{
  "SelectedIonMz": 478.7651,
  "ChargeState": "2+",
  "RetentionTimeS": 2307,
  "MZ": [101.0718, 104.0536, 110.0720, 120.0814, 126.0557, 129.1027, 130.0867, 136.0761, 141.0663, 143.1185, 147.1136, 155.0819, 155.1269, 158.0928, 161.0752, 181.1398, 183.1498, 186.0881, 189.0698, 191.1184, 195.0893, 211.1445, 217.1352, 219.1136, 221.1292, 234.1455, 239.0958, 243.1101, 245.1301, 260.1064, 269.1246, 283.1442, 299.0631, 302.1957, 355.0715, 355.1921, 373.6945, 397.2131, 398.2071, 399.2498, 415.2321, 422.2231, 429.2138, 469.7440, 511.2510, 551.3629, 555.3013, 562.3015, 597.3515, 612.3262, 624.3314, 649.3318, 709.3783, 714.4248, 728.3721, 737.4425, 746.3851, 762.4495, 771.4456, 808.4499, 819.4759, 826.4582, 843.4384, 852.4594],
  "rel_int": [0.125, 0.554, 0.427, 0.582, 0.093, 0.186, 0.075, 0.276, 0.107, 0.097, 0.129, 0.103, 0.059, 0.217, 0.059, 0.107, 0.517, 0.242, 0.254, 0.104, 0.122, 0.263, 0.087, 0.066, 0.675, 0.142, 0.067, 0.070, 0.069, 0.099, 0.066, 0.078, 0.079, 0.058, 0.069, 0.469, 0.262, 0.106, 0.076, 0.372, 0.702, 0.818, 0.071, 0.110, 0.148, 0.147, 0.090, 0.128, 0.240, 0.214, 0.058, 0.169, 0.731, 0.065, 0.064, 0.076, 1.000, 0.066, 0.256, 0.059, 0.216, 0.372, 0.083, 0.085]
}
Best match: LPPSFPGNK
Assignment confidence: secure
Could also be: none
Formula: C45H69N11O12 | Precursor error: +3.1 ppm | Cleavages seen: 6 of 8 | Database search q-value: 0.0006 | Protein's organism: Homo sapiens
Peak identities:
746.3851	y7
422.2231	y8^2+
415.2321	y4
120.0814	imm. F
183.1498	a2
211.1445	b2
373.6945	y7^2+
129.1027	y1-H2O
649.3318	y6
147.1136	y1
562.3015	y5
843.4384	y8
398.2071	y4-NH3
130.0867	y1-NH3
429.2138	int PPSF
269.1246	int PGN
728.3721	y7-H2O

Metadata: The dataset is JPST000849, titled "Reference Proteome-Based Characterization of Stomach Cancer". The biological source of the sample is Homo sapiens. Recorded for this sample: strain: MKN-74; material: cells; health: stomach cancer; fraction: fraction 7. Protease used: trypsin. Peptides were fragmented with HCD and the spectra were recorded on Q Exactive.